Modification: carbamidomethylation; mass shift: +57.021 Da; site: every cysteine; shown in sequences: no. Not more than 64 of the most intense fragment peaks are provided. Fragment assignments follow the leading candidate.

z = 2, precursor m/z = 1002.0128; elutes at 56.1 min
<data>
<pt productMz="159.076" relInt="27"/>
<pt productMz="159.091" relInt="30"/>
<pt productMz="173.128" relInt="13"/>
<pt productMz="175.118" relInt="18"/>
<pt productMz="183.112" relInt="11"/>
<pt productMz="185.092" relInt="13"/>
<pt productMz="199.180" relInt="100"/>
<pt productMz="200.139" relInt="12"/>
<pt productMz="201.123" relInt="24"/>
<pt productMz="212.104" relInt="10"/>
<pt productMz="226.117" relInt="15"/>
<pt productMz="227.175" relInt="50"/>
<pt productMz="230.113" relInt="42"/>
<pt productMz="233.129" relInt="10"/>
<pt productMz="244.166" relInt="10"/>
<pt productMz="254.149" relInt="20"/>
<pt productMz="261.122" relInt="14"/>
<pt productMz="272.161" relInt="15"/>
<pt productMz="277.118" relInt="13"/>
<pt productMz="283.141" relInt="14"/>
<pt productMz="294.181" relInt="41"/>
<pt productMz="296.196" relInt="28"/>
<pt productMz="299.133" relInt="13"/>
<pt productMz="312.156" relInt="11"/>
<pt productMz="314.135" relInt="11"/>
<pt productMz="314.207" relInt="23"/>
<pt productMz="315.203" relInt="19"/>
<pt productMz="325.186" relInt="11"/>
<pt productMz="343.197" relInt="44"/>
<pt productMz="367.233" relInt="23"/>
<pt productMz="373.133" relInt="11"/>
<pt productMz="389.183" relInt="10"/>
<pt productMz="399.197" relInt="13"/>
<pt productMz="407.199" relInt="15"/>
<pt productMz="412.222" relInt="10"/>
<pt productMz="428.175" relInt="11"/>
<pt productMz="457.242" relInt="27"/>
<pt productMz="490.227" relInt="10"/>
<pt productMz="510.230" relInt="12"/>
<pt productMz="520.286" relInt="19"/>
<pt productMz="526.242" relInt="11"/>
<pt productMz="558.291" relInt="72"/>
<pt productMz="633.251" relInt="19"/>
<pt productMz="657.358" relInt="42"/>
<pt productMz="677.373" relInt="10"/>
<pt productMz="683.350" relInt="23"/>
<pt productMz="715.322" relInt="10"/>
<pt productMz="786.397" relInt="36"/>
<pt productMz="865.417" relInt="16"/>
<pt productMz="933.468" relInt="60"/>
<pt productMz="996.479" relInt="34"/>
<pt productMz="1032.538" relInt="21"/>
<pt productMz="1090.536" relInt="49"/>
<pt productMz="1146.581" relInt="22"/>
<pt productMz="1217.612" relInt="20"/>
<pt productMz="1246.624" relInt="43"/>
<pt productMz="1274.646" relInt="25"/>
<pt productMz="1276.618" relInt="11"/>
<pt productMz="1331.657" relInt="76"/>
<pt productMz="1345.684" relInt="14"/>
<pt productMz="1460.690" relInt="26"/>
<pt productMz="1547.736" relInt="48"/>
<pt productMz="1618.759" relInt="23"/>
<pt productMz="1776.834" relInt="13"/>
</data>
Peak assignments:
294.18 → y2
457.24 → y3
558.29 → y4
657.36 → y5
933.47 → y7
1032.54 → y8
1146.58 → y9
1274.65 → y11
1331.66 → y12
1460.69 → y13
1547.74 → y14
1618.76 → y15
1776.83 → y17
227.18 → b2
314.21 → b3
786.40 → b9
1217.61 → b13
296.20 → b3-18
367.23 → b4-18
199.18 → a2
159.08 → int. SA
173.13 → int. IS-28
183.11 → int. IS-18
201.12 → int. IS
212.10 → int. SAA-18
230.11 → int. SAA
254.15 → int. ISA-18
272.16 → int. ISA
277.12 → int. FE
343.20 → int. ISAA
490.23 → int. NVFE
Possible peptides:
1. IISAASEGGANVFEVTYFK (prob. 0.99)
Modified residues: none
Monoisotopic mass: 2002.0048 Da
Precursor mass error: +3.1 ppm
Share of listed intensity explained: 65%
Backbone bonds with an ion: 16 of 18
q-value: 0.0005
Measured neutral mass: 2002.011 Da

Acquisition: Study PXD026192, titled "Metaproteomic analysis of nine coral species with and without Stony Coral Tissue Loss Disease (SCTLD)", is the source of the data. The sample: organism: Meandrina meandrites; material: coral nubbin (tissue with skeleton). Cleavage enzyme: trypsin. The mass spectrometer used for acquisition was Orbitrap Fusion Lumos.